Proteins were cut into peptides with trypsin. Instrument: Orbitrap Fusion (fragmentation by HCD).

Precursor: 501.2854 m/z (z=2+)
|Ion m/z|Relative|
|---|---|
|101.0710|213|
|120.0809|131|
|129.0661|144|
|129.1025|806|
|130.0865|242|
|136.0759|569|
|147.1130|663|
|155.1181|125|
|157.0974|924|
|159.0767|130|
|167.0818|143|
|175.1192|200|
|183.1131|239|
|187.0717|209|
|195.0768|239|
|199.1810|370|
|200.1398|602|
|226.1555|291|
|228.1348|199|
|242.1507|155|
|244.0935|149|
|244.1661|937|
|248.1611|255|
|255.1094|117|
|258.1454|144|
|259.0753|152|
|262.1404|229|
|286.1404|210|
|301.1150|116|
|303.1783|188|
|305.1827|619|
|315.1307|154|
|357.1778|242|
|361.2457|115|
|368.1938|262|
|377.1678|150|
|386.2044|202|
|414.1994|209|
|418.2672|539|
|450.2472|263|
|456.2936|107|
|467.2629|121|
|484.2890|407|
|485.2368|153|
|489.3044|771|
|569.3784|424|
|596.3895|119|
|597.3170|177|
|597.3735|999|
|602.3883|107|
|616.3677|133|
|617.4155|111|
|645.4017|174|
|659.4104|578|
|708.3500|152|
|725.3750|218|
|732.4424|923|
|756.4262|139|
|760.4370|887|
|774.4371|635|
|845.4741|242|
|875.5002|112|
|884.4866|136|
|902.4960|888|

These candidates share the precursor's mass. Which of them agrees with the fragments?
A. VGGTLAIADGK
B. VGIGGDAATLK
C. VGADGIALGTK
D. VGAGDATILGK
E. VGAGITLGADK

Which one? C, VGADGIALGTK.

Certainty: 0.99
Ion assignments: 147.1130 is y1+, 248.1611 is y2+, 305.1827 is y3+, 418.2672 is y4+, 489.3044 is y5+, 602.3883 is y6+, 659.4104 is y7+, 774.4371 is y8+, 845.4741 is y9+, 902.4960 is y10+, 157.0974 is b2+, 228.1348 is b3+, 130.0865 is y1-NH3+, 756.4262 is y8-H2O+, 884.4866 is y10-H2O+, 129.1025 is a2+, 200.1398 is a3+, 101.0710 is int GA-CO, 129.0661 is int GA, 159.0767 is int GT, 187.0717 is int AD, 242.1507 is int GIA, 244.0935 is int GAD, 286.1404 is int DGI, 301.1150 is int GADG, 357.1778 is int ADGI